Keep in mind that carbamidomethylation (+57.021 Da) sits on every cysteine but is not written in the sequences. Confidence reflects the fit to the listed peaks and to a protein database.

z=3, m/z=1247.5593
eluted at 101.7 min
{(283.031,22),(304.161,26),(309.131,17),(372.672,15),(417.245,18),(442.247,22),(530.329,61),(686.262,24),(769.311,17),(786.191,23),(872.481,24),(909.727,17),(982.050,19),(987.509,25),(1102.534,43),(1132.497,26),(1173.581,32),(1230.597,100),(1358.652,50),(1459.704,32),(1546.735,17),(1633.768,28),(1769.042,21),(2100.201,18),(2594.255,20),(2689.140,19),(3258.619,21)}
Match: EAEESGTTDVINTNSVTETESSTGAGADDDQVLLER (prob. 90%)
Mods: none
Formula: C149H242N42O70
Calculated monoisotopic mass: 3739.6668 Da
Error: -2.9 ppm
Matched intensity: 67%
Bonds covered: 13 of 35
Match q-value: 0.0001
Measured neutral mass: 3739.656 Da
Identified fragments: 304.161: y2; 417.245: y3; 530.329: y4; 686.262: b7-H2O; 872.481: y7; 987.509: y8; 1102.534: y9; 1132.497: b11; 1173.581: y10; 1230.597: y11; 1358.652: y13; 1459.704: y14; 1546.735: y15; 1633.768: y16

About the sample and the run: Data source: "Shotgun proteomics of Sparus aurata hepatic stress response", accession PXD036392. Sample source (organism): Sparus aurata. Liver proteins extracted in urea/thiourea/CHAPS, cleaned up, SP3 digestion with Trypsin/LysC; 500 ng peptides on nanoLC (50 cm C18 EASY-Spray) coupled to Q Exactive, positive-mode DDA top-10 HCD, label-free. Conditions of this sample: material: liver; trial: overcrowding; time: 54 days. Digest: trypsin. For these measurements the instrument was Q Exactive.